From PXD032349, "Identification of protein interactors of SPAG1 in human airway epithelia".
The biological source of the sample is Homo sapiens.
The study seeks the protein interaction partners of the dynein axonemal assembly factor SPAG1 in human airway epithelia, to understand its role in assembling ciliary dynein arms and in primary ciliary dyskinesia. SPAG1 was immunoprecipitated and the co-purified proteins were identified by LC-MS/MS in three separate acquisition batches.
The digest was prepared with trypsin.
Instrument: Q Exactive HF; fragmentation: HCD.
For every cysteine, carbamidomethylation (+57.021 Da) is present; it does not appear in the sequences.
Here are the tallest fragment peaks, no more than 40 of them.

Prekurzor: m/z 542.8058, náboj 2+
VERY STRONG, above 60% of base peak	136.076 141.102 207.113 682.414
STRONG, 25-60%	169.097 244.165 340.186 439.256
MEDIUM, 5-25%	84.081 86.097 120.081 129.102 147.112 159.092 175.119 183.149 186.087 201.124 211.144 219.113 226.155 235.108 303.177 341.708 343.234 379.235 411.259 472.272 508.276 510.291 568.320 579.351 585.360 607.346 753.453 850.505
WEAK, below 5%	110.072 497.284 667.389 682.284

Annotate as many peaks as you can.
y1 (147.11) | y2 (244.17) | y3 (343.23) | y4 (472.27) | y5 (585.36) | y6 (682.41) | y6(2+) (341.71) | y7 (753.45) | y8 (850.51) | b2 (235.11) | y1-H2O (129.10) | y2-H2O (226.16) | a2 (207.11) | internal PA-CO (141.10) | internal PA (169.10) | internal PL-CO (183.15) | internal PL (211.14) | internal PLE (340.19) | internal PAPL (379.24) | internal PLEV (439.26) | internal PAPLE (508.28) | internal PAPLEV (607.35) | imm. K-NH3 (84.08) | imm. L/I (86.10) | imm. Y (136.08)

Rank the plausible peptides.
AYPAPLEVPK
Certainty: very strong

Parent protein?
26S proteasome non-ATPase regulatory subunit 1 (PSMD1, Q99460), residues 812 to 821.

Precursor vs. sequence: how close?
The calculated m/z is 542.8055, so the error is +0.6 ppm.

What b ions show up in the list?
b2.

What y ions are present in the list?
y1, y2, y3, y4, y5, y6, y7 and y8.